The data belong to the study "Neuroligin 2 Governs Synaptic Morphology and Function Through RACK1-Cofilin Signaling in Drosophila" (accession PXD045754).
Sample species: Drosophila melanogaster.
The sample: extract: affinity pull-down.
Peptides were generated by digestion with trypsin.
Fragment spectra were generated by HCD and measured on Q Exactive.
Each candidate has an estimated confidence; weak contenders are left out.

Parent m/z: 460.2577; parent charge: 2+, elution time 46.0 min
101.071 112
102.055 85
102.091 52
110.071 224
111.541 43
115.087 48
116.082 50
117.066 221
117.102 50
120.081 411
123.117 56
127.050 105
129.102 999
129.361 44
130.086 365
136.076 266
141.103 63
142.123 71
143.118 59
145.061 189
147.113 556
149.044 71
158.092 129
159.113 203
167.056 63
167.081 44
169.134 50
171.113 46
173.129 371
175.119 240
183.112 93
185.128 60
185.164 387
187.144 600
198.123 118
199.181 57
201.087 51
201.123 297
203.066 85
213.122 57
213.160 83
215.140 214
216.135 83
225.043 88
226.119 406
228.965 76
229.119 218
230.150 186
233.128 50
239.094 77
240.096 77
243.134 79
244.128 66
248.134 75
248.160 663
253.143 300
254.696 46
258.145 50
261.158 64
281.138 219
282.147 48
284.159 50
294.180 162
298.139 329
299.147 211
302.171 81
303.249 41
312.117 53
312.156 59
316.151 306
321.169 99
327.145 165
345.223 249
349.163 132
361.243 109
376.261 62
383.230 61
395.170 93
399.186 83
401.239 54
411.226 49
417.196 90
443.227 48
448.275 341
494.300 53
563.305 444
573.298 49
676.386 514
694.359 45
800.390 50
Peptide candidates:
  GSVLDSLTK - 99%
Explained intensity: 43% | Bonds covered: 7 of 8 | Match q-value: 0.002 | Species: Drosophila melanogaster | Observed mass: 918.501 Da
Annotation:
117.066: a2
127.050: b2-H2O
129.102: y1-H2O
130.086: y1-NH3
145.061: b2
147.113: y1
216.135: a3
226.119: b3-H2O
230.150: y2-H2O
244.128: b3
248.160: y2
284.159: int(SLT-H2O)
298.139: int(LDS-H2O)
302.171: int(SLT)
316.151: int(LDS)
361.243: y3
417.196: int(DSLT)
448.275: y4
563.305: y5
676.386: y6